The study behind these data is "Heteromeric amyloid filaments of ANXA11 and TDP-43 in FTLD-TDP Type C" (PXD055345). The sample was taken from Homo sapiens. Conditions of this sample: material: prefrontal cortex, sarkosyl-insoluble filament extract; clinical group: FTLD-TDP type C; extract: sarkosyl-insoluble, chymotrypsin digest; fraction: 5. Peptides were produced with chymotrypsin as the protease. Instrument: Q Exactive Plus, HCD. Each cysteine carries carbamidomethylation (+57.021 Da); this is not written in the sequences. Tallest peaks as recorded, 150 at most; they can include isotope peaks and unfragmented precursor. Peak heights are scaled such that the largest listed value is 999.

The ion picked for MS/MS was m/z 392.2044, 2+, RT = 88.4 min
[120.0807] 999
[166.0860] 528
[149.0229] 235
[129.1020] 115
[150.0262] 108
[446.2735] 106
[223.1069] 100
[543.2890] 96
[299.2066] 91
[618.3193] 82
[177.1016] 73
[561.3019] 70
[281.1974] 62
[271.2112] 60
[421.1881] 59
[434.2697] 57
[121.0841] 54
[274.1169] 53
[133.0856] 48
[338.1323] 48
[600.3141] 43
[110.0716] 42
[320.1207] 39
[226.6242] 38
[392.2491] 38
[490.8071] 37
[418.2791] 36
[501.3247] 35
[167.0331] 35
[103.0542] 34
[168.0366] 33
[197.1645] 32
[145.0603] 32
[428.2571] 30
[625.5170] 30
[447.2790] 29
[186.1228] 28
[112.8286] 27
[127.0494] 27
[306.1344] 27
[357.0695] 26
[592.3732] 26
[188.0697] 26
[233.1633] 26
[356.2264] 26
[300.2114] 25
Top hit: KGIFN[+0.9840]GF, 0.99
Mods: deamidation on N5; Elemental formula: C38H54N8O10; Monoisotopic mass: 782.3963 Da; Backbone bonds with an ion: 5 of 6; From protein: Solute carrier family 25 member 3 (SLC25A3, Q00325); Location: 101-107; Taxon: Homo sapiens; Order taken from the database: K1-G2
Peak identities: 120.0807: imm. F | 121.0841: imm. F 13C | 166.0860: y1+ | 186.1228: b2+ | 223.1069: y2+ | 271.2112: a3+ | 281.1974: b3-H2O+ | 299.2066: b3+ | 300.2114: b3+ 13C | 320.1207: y3-H2O+ | 338.1323: y3+ | 418.2791: a4+ | 446.2735: b4+ | 447.2790: b4+ 13C | 543.2890: b5-H2O+ | 561.3019: b5+ | 600.3141: b6-H2O+ | 618.3193: b6+